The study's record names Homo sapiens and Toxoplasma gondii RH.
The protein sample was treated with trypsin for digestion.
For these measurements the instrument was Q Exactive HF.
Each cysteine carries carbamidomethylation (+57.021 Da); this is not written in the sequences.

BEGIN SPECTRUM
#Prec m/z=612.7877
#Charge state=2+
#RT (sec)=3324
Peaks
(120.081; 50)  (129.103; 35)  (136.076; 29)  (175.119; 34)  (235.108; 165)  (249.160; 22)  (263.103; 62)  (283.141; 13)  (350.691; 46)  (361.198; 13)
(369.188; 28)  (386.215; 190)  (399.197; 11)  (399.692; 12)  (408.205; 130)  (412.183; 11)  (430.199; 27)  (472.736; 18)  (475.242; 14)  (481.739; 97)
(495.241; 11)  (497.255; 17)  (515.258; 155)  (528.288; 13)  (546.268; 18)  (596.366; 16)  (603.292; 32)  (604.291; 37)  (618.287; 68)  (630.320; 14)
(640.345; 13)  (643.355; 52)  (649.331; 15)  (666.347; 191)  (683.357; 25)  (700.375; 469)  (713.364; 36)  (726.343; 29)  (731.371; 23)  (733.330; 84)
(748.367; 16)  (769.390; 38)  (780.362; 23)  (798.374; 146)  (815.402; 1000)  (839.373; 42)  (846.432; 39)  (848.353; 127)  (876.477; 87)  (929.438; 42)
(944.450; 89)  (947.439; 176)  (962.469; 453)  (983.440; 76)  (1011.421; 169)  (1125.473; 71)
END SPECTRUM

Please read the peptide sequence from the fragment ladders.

The precursor ion (m/z 612.7877, charge 2+) has a neutral mass of 1223.561 Da.

Take water plus a proton (19.018) as the start and read the y series from the C-terminus:
y1 175.119: +156.101 = R
y3 386.215: +211.096 = a gap consistent with N + P
y4 515.258: +129.043 = E
y5 643.355: +128.097 = K
y6 700.375: +57.020 = G
y7 815.402: +115.027 = possibly D
y8 962.469: +147.067 = F
Whole peptide (MH+) minus the last y ion: 262.10 = a gap consistent with D + F, or M + M

So far the sequence reads [262.10]F[115.027]GKE[211.096]R, with masses in place of the unread parts.

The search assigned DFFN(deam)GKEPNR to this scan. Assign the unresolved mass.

262.10: DF, 262.095 by calculation
115.027: N(deam), 115.027 by calculation
211.096: PN, 211.096 by calculation
Peptide mass: 1223.557 Da (calculated).

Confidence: near certain
Assigned peaks: [(175.119, "y1"), (386.215, "y3"), (515.258, "y4"), (643.355, "y5"), (700.375, "y6"), (350.691, "y6^2+"), (815.402, "y7"), (408.205, "y7^2+"), (962.469, "y8"), (481.739, "y8^2+"), (263.103, "b2"), (369.188, "y3-NH3"), (798.374, "y7-NH3"), (399.197, "y7-H2O^2+"), (399.692, "y7-NH3^2+"), (472.736, "y8-H2O^2+"), (546.268, "y9-H2O^2+"), (235.108, "a2"), (120.081, "imm F")]